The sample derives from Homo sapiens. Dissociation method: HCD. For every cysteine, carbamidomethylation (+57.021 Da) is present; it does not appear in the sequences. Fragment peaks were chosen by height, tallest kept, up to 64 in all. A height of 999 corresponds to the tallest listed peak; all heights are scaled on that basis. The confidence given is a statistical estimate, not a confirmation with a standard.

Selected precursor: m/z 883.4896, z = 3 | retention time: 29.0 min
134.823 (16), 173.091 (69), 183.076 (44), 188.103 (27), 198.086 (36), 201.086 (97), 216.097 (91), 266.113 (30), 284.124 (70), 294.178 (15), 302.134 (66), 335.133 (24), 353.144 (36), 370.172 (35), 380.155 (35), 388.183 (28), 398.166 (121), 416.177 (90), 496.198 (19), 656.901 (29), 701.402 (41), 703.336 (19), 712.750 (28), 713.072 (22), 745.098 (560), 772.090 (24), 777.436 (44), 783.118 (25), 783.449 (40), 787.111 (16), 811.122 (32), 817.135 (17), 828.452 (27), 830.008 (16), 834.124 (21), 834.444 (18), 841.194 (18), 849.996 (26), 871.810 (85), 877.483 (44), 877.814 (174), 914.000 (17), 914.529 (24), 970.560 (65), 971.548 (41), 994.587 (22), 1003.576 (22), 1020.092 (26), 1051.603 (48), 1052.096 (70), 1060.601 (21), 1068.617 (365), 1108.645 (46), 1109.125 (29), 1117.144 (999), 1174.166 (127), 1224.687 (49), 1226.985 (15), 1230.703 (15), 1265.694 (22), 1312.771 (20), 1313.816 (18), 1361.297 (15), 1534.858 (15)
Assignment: EATNPPVIQEEKPKKKKKAQEDL
ID confidence: 0.90
Mods: none
Share of listed intensity explained: 63%
Bonds covered: 8 of 22
Source protein: Protein disulfide-isomerase A3 (PDIA3, P30101)
Location: 483-505
Organism: Homo sapiens
Stretches of unproven order: E1-A2, I8-Q9, E10-K12, P13-L23
Ion assignments: {"173.091": "a2", "183.076": "b2-H2O", "188.103": "TN-CO internal", "198.086": "TN-H2O internal", "201.086": "b2", "216.097": "TN internal", "284.124": "b3-H2O", "294.178": "PPV internal", "302.134": "b3", "388.183": "a4", "398.166": "b4-H2O", "416.177": "b4", "496.198": "b5-NH3", "656.901": "y11++", "783.118": "y20+++", "783.449": "y20+++ 13C", "849.996": "y14++", "877.483": "p-H2O+++", "877.814": "p-NH3+++", "970.560": "y16++", "1020.092": "y17++", "1068.617": "y18++", "1117.144": "y19++", "1174.166": "y20++", "1224.687": "y21++"}